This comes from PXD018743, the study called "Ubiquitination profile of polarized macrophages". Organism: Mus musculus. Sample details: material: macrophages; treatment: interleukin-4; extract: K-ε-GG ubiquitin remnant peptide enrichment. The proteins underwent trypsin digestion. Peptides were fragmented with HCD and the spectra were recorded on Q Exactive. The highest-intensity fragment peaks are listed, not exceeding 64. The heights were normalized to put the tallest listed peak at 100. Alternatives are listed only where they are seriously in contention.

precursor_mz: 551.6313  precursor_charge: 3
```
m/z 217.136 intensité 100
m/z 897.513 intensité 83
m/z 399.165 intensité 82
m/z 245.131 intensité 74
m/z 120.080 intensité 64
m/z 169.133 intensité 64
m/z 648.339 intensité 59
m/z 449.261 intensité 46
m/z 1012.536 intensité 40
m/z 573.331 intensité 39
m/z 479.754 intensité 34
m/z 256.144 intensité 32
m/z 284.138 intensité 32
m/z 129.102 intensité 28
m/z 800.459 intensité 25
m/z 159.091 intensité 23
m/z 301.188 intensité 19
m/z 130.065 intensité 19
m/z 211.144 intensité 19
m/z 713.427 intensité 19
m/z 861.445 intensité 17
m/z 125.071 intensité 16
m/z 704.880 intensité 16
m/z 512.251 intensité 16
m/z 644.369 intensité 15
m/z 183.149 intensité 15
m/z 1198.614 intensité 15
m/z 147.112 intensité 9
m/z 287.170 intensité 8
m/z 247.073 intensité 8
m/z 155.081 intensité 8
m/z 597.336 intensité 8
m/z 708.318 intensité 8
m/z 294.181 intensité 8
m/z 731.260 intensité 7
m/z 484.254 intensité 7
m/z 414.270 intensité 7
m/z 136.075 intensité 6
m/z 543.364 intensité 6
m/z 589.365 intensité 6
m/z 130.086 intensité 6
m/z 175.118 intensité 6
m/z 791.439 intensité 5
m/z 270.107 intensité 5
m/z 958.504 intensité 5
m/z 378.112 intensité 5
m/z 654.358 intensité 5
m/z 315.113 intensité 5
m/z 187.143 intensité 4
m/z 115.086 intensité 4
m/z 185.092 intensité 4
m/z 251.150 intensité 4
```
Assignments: 147.112 (y1), 301.188 (y3), 414.270 (y4), 713.427 (y6), 800.459 (y7), 897.513 (y8), 449.261 (y8^2+), 1012.536 (y9), 1198.614 (y10), 648.339 (y11^2+), 704.880 (y12^2+), 245.131 (b2), 129.102 (y1-18), 130.086 (y1-17), 217.136 (a2), 155.081 (internal GP), 183.149 (internal LP-28), 185.092 (internal PS), 211.144 (internal LP), 256.144 (internal PW-28), 284.138 (internal PW), 399.165 (internal PWD), 512.251 (internal LPWD), 597.336 (internal PSGK(gg)I), 654.358 (internal PSGK(gg)IG), 159.091 (immonium W)
Shortlist:
1. IMLPWDPSGK(gg)IGPK - 0.99
Elemental formula: C76H121N19O20S
Explained intensity: 68%
Bond coverage: 10 of 13
Protein: Small ribosomal subunit protein uS3 (Rps3, P62908)
Protein's organism: Mus musculus
Neutral mass: 1651.872 Da